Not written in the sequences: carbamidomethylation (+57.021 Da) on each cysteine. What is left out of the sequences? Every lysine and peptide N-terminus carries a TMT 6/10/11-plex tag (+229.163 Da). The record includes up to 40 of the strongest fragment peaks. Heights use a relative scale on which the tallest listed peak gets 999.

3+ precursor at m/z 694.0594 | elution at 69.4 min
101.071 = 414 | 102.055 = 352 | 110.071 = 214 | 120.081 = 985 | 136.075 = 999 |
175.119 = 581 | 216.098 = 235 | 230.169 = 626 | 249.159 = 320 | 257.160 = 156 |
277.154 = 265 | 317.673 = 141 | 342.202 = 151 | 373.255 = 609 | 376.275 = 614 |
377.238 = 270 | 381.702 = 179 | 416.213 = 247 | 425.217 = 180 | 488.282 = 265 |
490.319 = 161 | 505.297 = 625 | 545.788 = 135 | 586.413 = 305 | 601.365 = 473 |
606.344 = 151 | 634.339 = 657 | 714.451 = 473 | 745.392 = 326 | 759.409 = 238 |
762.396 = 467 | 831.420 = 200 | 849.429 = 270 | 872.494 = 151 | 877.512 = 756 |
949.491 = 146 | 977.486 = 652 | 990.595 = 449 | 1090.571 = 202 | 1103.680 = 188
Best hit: FQEQSQLLYLLDVVR - 99%
Chemical formula: C93[13C]4H155N22[15N]O27
Calculated mass: 2079.1567 Da
Share of listed intensity explained: 81%
Bonds covered: 13 of 14
Source protein: Nucleolar pre-ribosomal-associated protein 1 (URB1, O60287)
Protein positions: 1702-1716
Species: Homo sapiens
Neutral mass: 2079.156 Da
Peak annotations: 101.071 immonium Q | 102.055 immonium E | 120.081 immonium F | 136.075 immonium Y | 175.119 y1 | 216.098 int(QS) | 230.169 tag ion | 249.159 int(LY-CO) | 257.160 y2-NH3 | 277.154 int(LY) | 342.202 int(LLD) | 373.255 y3 | 377.238 b1 | 488.282 y4 | 505.297 b2 | 601.365 y5 | 606.344 a3 | 634.339 b3 | 714.451 y6 | 762.396 b4 | 831.420 b5-H2O | 849.429 b5 | 877.512 y7 | 949.491 a6 | 977.486 b6 | 990.595 y8 | 1090.571 b7 | 1103.680 y9

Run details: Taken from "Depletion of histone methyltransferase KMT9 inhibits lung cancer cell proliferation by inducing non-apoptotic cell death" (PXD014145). Sample species: Homo sapiens. The sample was digested using trypsin. Instrument used: Q Exactive. Fragmentation used: HCD.